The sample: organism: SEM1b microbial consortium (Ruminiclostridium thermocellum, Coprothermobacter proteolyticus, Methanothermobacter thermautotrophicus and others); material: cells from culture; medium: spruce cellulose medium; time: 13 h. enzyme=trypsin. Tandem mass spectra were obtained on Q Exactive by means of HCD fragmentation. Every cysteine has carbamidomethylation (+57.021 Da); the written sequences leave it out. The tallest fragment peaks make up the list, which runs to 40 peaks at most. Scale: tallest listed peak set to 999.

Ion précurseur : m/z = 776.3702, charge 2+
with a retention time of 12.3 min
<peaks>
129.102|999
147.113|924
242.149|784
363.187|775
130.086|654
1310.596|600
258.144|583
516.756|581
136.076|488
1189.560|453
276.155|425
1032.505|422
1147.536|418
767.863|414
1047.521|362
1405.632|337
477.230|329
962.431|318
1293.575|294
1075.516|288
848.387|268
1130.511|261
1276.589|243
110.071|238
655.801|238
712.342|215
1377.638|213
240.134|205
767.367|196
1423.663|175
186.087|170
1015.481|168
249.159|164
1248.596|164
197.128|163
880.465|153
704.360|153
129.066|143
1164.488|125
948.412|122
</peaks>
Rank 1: GAIYDGRDNLNSEK - almost certain
Share of listed intensity explained: 89%; Bond coverage: 10 of 13; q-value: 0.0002; Species: Acetivibrio thermocellus; Precursor neutral mass: 1550.726 Da; Order not shown by the fragments: G1-A2, G6-D8
Fragment assignments:
y1-H2O	129.102
y1	147.113
b3	242.149
y3	363.187
y1-NH3	130.086
y11	1310.596
y2-H2O	258.144
y9++	516.756
immonium Y	136.076
b11	1189.560
y2	276.155
y9	1032.505
y10	1147.536
parent-NH3++	767.863
a10	1047.521
b13	1405.632
y4	477.230
b9	962.431
y11-NH3	1293.575
b10	1075.516
b8	848.387
y10-NH3	1130.511
b12	1276.589
y11++	655.801
y12++	712.342
a13	1377.638
parent-H2O++	767.367
y9-NH3	1015.481
a12	1248.596
y6	704.360
b2	129.066